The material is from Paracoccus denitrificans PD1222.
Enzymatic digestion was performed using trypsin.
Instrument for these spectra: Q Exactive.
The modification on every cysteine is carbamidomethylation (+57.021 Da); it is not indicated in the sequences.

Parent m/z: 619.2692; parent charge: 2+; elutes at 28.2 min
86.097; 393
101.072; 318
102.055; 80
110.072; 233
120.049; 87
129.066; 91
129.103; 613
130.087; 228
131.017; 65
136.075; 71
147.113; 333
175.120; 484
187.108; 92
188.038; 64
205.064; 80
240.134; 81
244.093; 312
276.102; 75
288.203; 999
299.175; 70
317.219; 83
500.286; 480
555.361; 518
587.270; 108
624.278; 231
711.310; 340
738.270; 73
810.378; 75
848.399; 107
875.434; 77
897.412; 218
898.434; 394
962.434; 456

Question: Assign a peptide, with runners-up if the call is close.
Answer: AGM(ox)GGSNM(ox)PDLR (confidence 99%)

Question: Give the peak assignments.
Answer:
mz,ion
175.120,y1
288.203,y2
500.286,y4
848.399,y7
962.434,y9
129.066,b2
276.102,b3
101.072,a2
587.270,prec-64^2
205.064,internal-GM(ox)
86.097,L/I immonium

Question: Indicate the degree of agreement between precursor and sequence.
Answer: Against the calculated m/z of 619.2686, the error is +0.9 ppm.

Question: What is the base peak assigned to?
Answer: m/z 288.203 is identified as y2, representing the last 2 residues (LR), charge 1+.